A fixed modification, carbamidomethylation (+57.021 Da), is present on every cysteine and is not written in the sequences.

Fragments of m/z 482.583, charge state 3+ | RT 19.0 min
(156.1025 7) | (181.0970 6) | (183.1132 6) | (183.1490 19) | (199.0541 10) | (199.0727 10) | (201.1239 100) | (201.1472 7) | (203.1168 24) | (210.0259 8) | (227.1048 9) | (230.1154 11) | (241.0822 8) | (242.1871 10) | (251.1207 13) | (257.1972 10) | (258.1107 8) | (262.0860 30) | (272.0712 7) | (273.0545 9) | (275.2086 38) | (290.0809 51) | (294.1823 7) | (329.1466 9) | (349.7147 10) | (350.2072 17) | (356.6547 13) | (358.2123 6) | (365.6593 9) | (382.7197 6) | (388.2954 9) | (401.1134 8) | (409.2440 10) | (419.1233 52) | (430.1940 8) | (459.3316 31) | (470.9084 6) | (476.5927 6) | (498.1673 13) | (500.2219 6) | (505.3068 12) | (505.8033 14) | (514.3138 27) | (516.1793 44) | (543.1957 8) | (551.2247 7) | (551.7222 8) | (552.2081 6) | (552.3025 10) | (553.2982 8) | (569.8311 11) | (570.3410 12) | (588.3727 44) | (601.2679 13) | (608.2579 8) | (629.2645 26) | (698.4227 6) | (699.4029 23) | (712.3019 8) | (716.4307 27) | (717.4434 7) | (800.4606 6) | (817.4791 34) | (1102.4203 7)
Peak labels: y2 275.2086 | y3 388.2954 | y4 459.3316 | y5 588.3727 | y6 716.4307 | y7 817.4791 | y7²⁺ 409.2440 | y9²⁺ 514.3138 | b2 290.0809 | b3 419.1233 | b4 516.1793 | b5 629.2645 | y2-H2O 257.1972 | y6-H2O 698.4227 | y6-NH3 699.4029 | y6-H2O²⁺ 349.7147 | y6-NH3²⁺ 350.2072 | y7-NH3 800.4606 | y9-H2O²⁺ 505.3068 | y9-NH3²⁺ 505.8033 | y10-H2O²⁺ 569.8311 | b2-H2O 272.0712 | b3-H2O 401.1134 | b4-H2O 498.1673 | b6-H2O 712.3019 | a2 262.0860 | a5 601.2679 | EP internal 227.1048 | TQ internal 230.1154 | IK internal 242.1871 | QE internal 258.1107 | QEA internal 329.1466 | TQEA internal 430.1940
Proposed sequence: CEEPLTQEAIKK
P(correct): 99%
Modifications: only the fixed ones | Chemical formula: C61H104N16O22S | Calculated mass: 1444.7232 Da | Explained intensity: 64% | Cleavages seen: 9 of 11 | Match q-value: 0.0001 | Measured neutral mass: 1444.727 Da

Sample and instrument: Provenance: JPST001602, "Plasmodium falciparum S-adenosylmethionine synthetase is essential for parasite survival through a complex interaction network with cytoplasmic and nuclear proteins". Recorded for this sample: organism: Plasmodium falciparum; strain: NF54; extract: streptavidin pull-down of biotinylated proteins; method: nanoLC-MS/MS Orbitrap Exploris 480 DDA positive mode. Digestion: trypsin. Peptides were fragmented with HCD.